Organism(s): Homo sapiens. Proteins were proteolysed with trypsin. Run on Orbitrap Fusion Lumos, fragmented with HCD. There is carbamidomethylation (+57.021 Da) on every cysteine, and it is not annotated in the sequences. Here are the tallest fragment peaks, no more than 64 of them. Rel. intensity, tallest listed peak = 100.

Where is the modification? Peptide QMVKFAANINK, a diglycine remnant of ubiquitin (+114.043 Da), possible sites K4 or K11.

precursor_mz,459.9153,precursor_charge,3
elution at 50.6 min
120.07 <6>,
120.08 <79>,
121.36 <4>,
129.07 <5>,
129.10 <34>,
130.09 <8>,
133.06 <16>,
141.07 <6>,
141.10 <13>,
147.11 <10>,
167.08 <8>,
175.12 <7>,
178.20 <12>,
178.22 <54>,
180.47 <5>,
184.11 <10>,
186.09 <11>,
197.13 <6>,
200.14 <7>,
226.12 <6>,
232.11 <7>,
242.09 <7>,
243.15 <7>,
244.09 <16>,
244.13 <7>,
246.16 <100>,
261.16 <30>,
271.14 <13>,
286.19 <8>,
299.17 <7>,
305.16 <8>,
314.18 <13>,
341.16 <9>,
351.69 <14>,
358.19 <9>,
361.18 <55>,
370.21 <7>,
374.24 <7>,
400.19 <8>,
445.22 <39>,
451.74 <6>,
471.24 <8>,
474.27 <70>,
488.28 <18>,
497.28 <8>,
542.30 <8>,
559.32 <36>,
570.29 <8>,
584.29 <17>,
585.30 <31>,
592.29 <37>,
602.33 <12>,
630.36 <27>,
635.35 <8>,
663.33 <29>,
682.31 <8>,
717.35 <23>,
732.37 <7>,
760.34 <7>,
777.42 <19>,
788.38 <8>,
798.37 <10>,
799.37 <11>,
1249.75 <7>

The modification sits at K4, so the peptide is QMVK[+114.0429]FAANINK. The evidence from y5+ at 559.32, y6+ at 630.36 and y7+ at 777.42 fits K4 and not K11.

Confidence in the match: 99%
Peaks accounted for: imm. F (120.08); y1-H2O+ (129.10); y1-NH3+ (130.09); y1+ (147.11); a2+ (232.11); b2-H2O+ (242.09); y2-H2O+ (243.15); y2-NH3+ (244.13); y2+ (261.16); ANI internal (299.17); b3-H2O+ (341.16); AANI internal (370.21); y3+ (374.24); y4+ (488.28); y5-NH3+ (542.30); y5+ (559.32); b4-NH3+ (584.29); y6+ (630.36); y7+ (777.42)